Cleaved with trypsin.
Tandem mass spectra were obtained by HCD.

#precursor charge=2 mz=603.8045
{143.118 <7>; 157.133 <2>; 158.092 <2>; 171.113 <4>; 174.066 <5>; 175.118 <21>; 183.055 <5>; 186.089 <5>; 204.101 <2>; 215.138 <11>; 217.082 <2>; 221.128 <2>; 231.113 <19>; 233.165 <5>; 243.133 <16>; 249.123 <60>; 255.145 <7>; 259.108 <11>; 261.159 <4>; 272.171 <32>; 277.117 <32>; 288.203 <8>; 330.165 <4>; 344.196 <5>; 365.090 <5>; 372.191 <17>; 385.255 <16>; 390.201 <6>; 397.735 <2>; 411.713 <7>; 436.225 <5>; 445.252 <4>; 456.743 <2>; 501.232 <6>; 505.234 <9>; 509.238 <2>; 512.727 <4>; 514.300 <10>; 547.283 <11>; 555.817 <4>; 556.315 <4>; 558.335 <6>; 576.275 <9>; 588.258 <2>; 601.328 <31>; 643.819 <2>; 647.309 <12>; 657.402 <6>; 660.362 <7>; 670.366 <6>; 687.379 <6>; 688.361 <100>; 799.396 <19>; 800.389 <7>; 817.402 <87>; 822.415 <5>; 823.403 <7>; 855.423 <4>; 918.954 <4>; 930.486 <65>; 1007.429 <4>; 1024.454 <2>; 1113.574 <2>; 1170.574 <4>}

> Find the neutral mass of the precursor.
The expression (m/z − 1.00728) × 2 evaluates to 1205.594 Da.

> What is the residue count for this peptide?
The peptide is 10 residues long.

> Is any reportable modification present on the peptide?
Yes, deamidation on Q1.

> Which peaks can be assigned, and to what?
y6 (688.361) | y7 (817.402) | y8 (930.486) | a2 (249.123) | b2 (277.117) | y2 (272.171) | y5 (601.328) | y1 (175.118) | y7-H2O (799.396) | b3-H2O (372.191) | int LE (243.133) | y3 (385.255) | b2-H2O (259.108) | int LE-CO (215.138) | y4 (514.300) | y2-NH3 (255.145) | b4-H2O (501.232) | b3 (390.201) | int FL-CO (233.165) | int LES (330.165) | int FL (261.159) | int ES (217.082) | y1-NH3 (158.092) | y8-H2O 2+ (456.743)

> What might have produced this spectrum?
#1 Q(+0.98)FLESSELPR (confidence 0.99)

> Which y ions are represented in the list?
y1, y2, y3, y4, y5, y6, y7 and y8.

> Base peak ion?
m/z 688.361 corresponds to y6, i.e. the last 6 residues (SSELPR), charge 1+.

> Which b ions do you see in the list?
b2 and b3.

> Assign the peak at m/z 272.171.
Ion y2 is the peak at m/z 272.171: the last 2 residues (PR), charge 1+.